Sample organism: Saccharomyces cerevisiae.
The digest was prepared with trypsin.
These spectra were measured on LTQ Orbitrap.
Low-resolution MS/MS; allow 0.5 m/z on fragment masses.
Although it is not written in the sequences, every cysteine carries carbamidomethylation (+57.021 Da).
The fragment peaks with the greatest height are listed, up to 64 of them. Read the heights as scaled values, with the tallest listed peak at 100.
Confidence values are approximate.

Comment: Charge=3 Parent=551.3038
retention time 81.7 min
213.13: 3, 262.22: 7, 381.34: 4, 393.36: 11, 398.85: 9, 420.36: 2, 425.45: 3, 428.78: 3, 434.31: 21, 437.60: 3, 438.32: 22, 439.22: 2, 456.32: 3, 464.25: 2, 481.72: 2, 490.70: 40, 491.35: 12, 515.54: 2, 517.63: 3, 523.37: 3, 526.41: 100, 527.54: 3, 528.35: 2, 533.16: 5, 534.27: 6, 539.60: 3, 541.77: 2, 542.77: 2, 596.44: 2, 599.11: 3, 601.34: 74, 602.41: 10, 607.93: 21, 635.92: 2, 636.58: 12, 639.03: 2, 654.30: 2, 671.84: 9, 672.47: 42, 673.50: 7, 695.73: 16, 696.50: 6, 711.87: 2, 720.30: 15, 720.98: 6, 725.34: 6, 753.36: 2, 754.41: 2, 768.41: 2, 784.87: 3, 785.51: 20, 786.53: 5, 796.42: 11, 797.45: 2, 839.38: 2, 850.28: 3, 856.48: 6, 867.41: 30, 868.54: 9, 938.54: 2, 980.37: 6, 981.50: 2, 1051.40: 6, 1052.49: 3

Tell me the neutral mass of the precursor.
By the relation M = (m/z − 1.00728) × 3, M is 1650.890 Da.

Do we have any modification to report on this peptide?
Yes; a heavy SILAC label on K16.

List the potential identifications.
1. IVNEPTAAAIAYGLDK[+6.0201] (confidence 99%)

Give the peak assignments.
213.13 b2
381.34 y3
393.36 y7²⁺
398.85 b8²⁺
428.78 y8²⁺
434.31 b9²⁺
438.32 y4
456.32 b4
464.25 y9²⁺
490.70 b10²⁺
526.41 b11²⁺
601.34 y5
602.41 y5 isotope
607.93 b12²⁺
636.58 b13²⁺
672.47 y6
673.50 y6 isotope
720.30 y14²⁺
725.34 b7
785.51 y7
786.53 y7 isotope
796.42 b8
797.45 b8 isotope
856.48 y8
867.41 b9
868.54 b9 isotope
1051.40 b11
1052.49 b11 isotope

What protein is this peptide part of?
Endoplasmic reticulum chaperone BiP (KAR2, P16474), residues 218 to 233.